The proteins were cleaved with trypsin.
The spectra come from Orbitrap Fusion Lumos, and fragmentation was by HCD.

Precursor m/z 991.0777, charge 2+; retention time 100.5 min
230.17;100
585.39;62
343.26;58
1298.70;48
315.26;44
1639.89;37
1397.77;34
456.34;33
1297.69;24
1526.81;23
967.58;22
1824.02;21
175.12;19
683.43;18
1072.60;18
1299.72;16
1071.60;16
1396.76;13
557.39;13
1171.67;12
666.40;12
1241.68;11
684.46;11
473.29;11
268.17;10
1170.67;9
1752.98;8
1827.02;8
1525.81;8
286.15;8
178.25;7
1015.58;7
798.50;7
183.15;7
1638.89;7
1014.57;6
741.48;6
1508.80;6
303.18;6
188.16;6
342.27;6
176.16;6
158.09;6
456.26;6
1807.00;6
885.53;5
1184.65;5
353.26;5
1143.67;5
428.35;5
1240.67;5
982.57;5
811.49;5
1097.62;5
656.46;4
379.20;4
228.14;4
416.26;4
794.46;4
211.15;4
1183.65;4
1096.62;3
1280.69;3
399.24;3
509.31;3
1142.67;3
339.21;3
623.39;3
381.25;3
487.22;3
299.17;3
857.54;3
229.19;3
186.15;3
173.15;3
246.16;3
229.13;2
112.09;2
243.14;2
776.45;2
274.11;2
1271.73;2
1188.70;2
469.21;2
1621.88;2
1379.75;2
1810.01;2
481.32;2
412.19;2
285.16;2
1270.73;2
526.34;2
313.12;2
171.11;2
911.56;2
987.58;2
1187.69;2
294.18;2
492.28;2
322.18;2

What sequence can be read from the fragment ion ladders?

The precursor appears at m/z 991.0777 with charge 2+; its neutral mass is 1980.141 Da.

In the y series, reading runs from the C-terminus and begins at water plus a proton (19.018):
y1 175.12: +156.10 = R
y2 246.16: +71.04 = A
y3 303.18: +57.02 = G
y4 416.26: +113.08 = L/I
y5 473.29: +57.03 = G
y7 683.43: +210.14 = possibly L/I + P (order not shown)
y8 811.49: +128.06 = Q
y? 967.58: +156.09 = possibly R, or G + V (order not shown)
y? 1096.62: +129.04 = E
y? 1183.65: +87.03 = S
y? 1240.67: +57.02 = G
y? 1297.69: +57.02 = G
y? 1396.76: +99.07 = V
y? 1525.81: +129.05 = E
y? 1638.89: +113.08 = L/I
Final y -> MH+: 342.26 = L/I with the terminal +229.16

b series (read from the N-terminus; start 1.007, a proton):
b1 343.26: +342.25 = L/I with the terminal +229.16
b2 456.34: +113.08 = L/I
b3 585.39: +129.05 = E
b4 684.46: +99.07 = V
b5 741.48: +57.02 = G
b6 798.50: +57.02 = G
b7 885.53: +87.03 = S
b8 1014.57: +129.04 = E
b9 1071.60: +57.03 = G
b10 1170.67: +99.07 = V

What the steps support is (tmt)-LLEVGGSEGVQ[210.14 Da]GLGAR; they leave the rest open. L = Leu or Ile.

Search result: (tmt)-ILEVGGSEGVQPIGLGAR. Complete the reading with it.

210.14 Da is PI, whose residues add up to 210.137.
Calculated mass 1980.121 Da; observed 1980.141 Da.

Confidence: high
Assigned peaks:
- 112.09: immonium R-17
- 158.09: y1-17
- 171.11: int IG
- 175.12: y1
- 183.15: int PI-28
- 211.15: int PI
- 228.14: int VQ
- 229.13: y2-17
- 230.17: tag ion
- 243.14: int LE
- 246.16: y2
- 268.17: int PIG
- 274.11: int GSE
- 285.16: int GVQ
- 286.15: y3-17
- 299.17: int GLGA
- 303.18: y3
- 315.26: a1
- 339.21: int QPI
- 343.26: b1
- 381.25: int PIGL
- 399.24: y4-17
- 416.26: y4
- 428.35: a2
- 456.26: y5-17
- 456.34: b2
- 473.29: y5
- 509.31: int PIGLGA
- 557.39: a3
- 585.39: b3
- 656.46: a4
- 666.40: y7-17
- 683.43: y7
- 684.46: b4
- 741.48: b5
- 794.46: y8-17
- 798.50: b6
- 811.49: y8
- 857.54: a7
- 885.53: b7
- 967.58: y10
- 982.57: precursor-17^2+
- 1014.57: b8
- 1015.58: b8 13C
- 1071.60: b9
- 1072.60: b9 13C
- 1096.62: y11
- 1097.62: y11 13C
- 1142.67: a10
- 1170.67: b10
- 1171.67: b10 13C
- 1183.65: y12
- 1240.67: y13
- 1297.69: y14
- 1396.76: y15
- 1525.81: y16
- 1638.89: y17